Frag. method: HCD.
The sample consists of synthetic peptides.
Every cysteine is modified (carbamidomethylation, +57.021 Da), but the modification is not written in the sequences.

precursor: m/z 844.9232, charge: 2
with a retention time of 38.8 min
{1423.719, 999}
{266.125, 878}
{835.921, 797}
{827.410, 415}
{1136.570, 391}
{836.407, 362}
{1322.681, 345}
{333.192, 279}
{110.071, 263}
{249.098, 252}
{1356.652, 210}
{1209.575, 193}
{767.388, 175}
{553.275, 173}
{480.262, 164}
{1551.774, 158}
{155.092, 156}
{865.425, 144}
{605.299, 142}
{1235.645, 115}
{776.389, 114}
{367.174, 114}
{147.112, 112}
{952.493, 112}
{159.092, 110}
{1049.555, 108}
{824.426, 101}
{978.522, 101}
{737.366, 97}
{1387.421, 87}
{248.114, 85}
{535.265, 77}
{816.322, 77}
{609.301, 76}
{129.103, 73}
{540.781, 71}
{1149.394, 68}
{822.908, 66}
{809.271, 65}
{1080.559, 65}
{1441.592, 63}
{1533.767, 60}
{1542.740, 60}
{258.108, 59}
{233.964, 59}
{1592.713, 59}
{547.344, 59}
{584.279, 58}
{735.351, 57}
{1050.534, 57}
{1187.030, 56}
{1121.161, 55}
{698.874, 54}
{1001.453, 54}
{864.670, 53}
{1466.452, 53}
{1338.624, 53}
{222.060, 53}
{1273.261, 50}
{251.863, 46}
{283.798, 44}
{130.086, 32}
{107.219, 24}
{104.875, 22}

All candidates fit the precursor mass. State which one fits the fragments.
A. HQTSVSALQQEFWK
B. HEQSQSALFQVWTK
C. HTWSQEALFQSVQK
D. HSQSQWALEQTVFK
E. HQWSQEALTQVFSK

The answer is A.

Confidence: high
Assignments:
110.07,immonium H
129.10,y1-H2O
130.09,y1-NH3
147.11,y1
159.09,immonium W
248.11,b2-H2O
249.10,b2-NH3
258.11,int. QE
266.13,b2
333.19,y2
367.17,b3
480.26,y3
535.27,b5-H2O
540.78,b10++
553.28,b5
605.30,b11++
609.30,y4
737.37,y5
767.39,y13-H2O++
776.39,y13++
824.43,b8
835.92,parent-H2O++
836.41,parent-NH3++
865.43,y6
952.49,b9
978.52,y7
1049.56,y8
1080.56,b10
1136.57,y9
1209.58,b11
1235.65,y10
1322.68,y11
1338.62,b12-H2O
1356.65,b12
1423.72,y12
1533.77,y13-H2O
1542.74,b13
1551.77,y13